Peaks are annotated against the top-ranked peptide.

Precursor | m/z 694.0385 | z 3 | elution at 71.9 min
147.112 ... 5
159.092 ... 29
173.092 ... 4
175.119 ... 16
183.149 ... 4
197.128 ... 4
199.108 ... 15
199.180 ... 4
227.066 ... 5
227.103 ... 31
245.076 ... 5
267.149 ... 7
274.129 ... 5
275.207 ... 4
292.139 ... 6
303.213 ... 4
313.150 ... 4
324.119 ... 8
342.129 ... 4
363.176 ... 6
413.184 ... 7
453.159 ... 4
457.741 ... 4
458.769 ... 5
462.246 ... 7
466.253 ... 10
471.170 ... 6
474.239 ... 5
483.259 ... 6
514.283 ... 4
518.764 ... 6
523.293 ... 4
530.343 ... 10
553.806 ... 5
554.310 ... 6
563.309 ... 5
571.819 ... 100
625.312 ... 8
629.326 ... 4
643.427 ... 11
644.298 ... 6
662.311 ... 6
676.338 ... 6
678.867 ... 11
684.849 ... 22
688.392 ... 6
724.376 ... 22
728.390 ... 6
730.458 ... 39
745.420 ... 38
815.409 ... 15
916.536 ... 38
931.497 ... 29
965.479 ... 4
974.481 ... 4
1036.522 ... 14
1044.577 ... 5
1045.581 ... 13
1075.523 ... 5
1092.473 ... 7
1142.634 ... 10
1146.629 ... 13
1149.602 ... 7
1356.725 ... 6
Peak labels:
  147.112 y1
  275.207 y2
  688.392 y6
  745.420 y7
  931.497 y8
  466.253 y8²⁺
  1044.577 y9
  1356.725 y13
  678.867 y13²⁺
  292.139 b3
  363.176 b4
  462.246 b5
  625.312 b6
  724.376 b7
  965.479 b10
  1036.522 b11
  518.764 b11²⁺
  1149.602 b12
  457.741 y8-NH3²⁺
  514.283 y9-NH3²⁺
  274.129 b3-H2O
  474.239 b10-H2O²⁺
  313.150 internal-PSGA
  159.092 imm(W)
Proposed sequence: GPHAVYVPSGALWGGENIKK
ID confidence: almost certain, 99%
Mods: none
Molecular formula: C96H146N26O26
Precursor mass error: +1.7 ppm
Share of listed intensity explained: 34%
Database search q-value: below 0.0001
From protein: Aspartate dehydrogenase domain-containing protein (NEMVEDRAFT_v1g166591, A7S563)
Position in protein: 108-127
Taxon: Nematostella vectensis
Apparently also in the isolation window: EDPEWSLNIKR [z=2] - y1 175.119, b2 245.076, y2 303.213, b3 342.129, b4 471.170, y4 530.343, y5 643.427, y6 730.458, y7 916.536, y8 1045.581, y9 1142.634

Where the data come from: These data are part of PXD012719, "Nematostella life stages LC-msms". The sample was prepared from Nematostella vectensis. The protease used was trypsin. The instrument in this experiment was Q Exactive; ions were fragmented by HCD.